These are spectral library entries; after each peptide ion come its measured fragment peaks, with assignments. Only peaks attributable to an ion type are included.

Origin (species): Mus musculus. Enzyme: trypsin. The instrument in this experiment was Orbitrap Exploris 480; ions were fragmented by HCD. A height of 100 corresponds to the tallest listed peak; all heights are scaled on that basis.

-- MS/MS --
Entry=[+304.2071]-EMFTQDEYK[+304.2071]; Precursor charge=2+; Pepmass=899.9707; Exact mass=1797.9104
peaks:
305.216   47 = whole tag, 406.265   23 = a1, 434.260   81 = b1,
451.323   100 = y1, 565.301   15 = b2, 614.387   11 = y2,
712.371   11 = b3, 743.430   9 = y3, 1056.503   13 = b6,
1185.551   12 = b7, 1234.640   32 = y7, 1235.640   37 = y7 iso1
Match confidence: 99%